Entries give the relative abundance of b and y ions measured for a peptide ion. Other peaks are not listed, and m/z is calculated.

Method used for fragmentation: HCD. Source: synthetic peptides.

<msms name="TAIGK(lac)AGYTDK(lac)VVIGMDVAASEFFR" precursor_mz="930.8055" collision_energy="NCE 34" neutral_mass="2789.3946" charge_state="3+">
<masses>173.092 175.119 272.160 286.176 322.187 343.169 469.256 543.314 598.298 614.351 625.817 671.372 675.351 685.330 756.367 827.405 834.436 926.473 935.483 1041.500 1050.510 1172.541 1229.562 1250.626 1342.646 1349.695 1441.714 1540.783</masses>
<heights>7 22 3 5 5 4 10 12 11 10 11 3 8 26 37 56 10 39 5 37 14 25 100 32 43 16 13 4</heights>
<annotation>"b_2" "y_1" "b_5^2+" "b_3" "y_2" "y_5^2+" "y_3" "b_5" "y_4" "b_6" "b_11^2+" "b_7" "b_12^2+" "y_5" "y_6" "y_7" "b_8" "y_8" "b_9" "y_9" "b_10" "y_10" "y_11" "b_11" "y_12" "b_12" "y_13" "y_14"</annotation>
</msms>

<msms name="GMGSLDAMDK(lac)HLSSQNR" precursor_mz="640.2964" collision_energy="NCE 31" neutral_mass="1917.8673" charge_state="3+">
<masses>175.119 189.069 246.091 252.630 289.162 333.123 417.220 421.217 446.207 504.252 521.275 561.234 578.789 591.284 632.271 644.309 679.828 704.369 737.341 793.883 837.399 841.427 865.910 1041.544 1156.571 1287.611 1358.648 1473.675 1586.759</masses>
<heights>10 61 15 1 5 13 8 11 4 23 31 1 22 80 1 37 47 57 100 38 50 49 85 23 18 11 4 4 1</heights>
<annotation>"y_1" "b_2" "b_3" "y_4^2+" "y_2" "b_4" "y_3" "y_7^2+" "b_5" "y_4" "y_8^2+" "b_6" "y_9^2+" "y_5" "b_7" "y_10^2+" "y_11^2+" "y_6" "y_12^2+" "y_13^2+" "y_14^2+" "y_7" "y_15^2+" "y_8" "y_9" "y_10" "y_11" "y_12" "y_13"</annotation>
</msms>

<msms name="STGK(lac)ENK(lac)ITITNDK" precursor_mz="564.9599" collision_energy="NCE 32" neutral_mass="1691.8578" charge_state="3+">
<masses>147.113 189.087 239.119 262.140 288.137 346.185 376.183 445.217 446.225 477.230 552.283 559.806 575.267 590.314 608.825 659.348 689.310 691.362 716.370 804.446 889.426 1002.510 1004.562</masses>
<heights>20 34 2 21 3 7 31 21 24 65 1 1 11 19 2 1 16 100 5 21 18 1 2</heights>
<annotation>"y_1" "b_2" "y_4^2+" "y_2" "b_5^2+" "y_6^2+" "y_3" "b_7^2+" "b_4" "y_4" "b_9^2+" "y_9^2+" "b_5" "y_5" "b_10^2+" "b_11^2+" "b_6" "y_6" "b_12^2+" "y_7" "b_7" "b_8" "y_8"</annotation>
</msms>

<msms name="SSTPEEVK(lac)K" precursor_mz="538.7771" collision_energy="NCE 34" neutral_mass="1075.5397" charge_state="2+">
<masses>147.113 175.071 276.119 347.229 401.221 446.297 451.745 495.261 575.340 704.383 801.435 902.483 989.515</masses>
<heights>11 8 1 27 86 13 12 1 27 25 100 10 1</heights>
<annotation>"y_1" "b_2" "b_3" "y_2" "y_6^2+" "y_3" "y_7^2+" "y_8^2+" "y_4" "y_5" "y_6" "y_7" "y_8"</annotation>
</msms>

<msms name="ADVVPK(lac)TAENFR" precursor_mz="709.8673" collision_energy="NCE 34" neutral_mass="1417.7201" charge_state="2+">
<masses>175.119 187.071 286.140 322.187 385.208 436.230 469.241 517.767 565.273 567.301 636.310 737.358 937.474 1034.526 1133.595 1232.663</masses>
<heights>2 6 35 1 2 3 1 35 2 1 5 17 8 100 6 1</heights>
<annotation>"y_1" "b_2" "b_3" "y_2" "b_4" "y_3" "y_7^2+" "y_8^2+" "y_4" "y_9^2+" "y_5" "y_6" "y_7" "y_8" "y_9" "y_10"</annotation>
</msms>

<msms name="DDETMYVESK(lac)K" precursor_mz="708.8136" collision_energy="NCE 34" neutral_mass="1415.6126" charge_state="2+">
<masses>147.113 231.061 347.229 360.104 434.261 461.151 563.304 592.192 662.372 825.435 956.476 1057.523 1186.566</masses>
<heights>18 80 34 34 51 36 53 8 61 100 36 40 10</heights>
<annotation>"y_1" "b_2" "y_2" "b_3" "y_3" "b_4" "y_4" "b_5" "y_5" "y_6" "y_7" "y_8" "y_9"</annotation>
</msms>

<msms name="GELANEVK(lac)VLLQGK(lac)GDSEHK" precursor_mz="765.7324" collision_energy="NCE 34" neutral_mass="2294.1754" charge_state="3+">
<masses>147.113 187.071 284.172 300.155 371.193 413.214 436.709 457.235 465.220 485.235 500.246 529.249 585.791 615.273 642.333 672.295 691.867 791.925 841.460 872.411 913.463 929.432 963.002 998.521 1012.531 1057.491 1125.615 1170.575 1283.659 1382.727 1582.844 1681.912</masses>
<heights>9 75 23 56 7 6 2 3 5 1 25 3 5 8 16 44 6 13 7 14 4 100 2 5 7 33 3 67 70 41 20 2</heights>
<annotation>"y_1" "b_2" "y_2" "b_3" "b_4" "y_3" "y_7^2+" "b_8^2+" "y_8^2+" "b_5" "y_4" "y_9^2+" "y_10^2+" "y_5" "y_11^2+" "y_6" "y_12^2+" "y_13^2+" "y_14^2+" "y_7" "b_8" "y_8" "y_16^2+" "y_17^2+" "b_9" "y_9" "b_10" "y_10" "y_11" "y_12" "y_13" "y_14"</annotation>
</msms>

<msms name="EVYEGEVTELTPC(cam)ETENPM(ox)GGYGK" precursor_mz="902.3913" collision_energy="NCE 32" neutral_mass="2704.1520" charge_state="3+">
<masses>147.113 204.134 229.118 241.124 363.168 367.198 392.182 424.219 481.241 521.224 578.246 628.276 707.288 725.329 806.357 839.372 899.885 907.404 968.414 1036.447 1069.462 1149.531 1198.505 1250.579</masses>
<heights>28 100 70 3 13 32 46 20 77 22 19 31 93 83 51 86 7 55 38 4 66 23 29 5</heights>
<annotation>"y_1" "y_2" "b_2" "y_5^2+" "y_7^2+" "y_3" "b_3" "y_4" "y_5" "b_4" "b_5" "y_6" "b_6" "y_7" "b_7" "y_8" "y_16^2+" "b_8" "y_9" "b_9" "y_10" "b_10" "y_11" "b_11"</annotation>
</msms>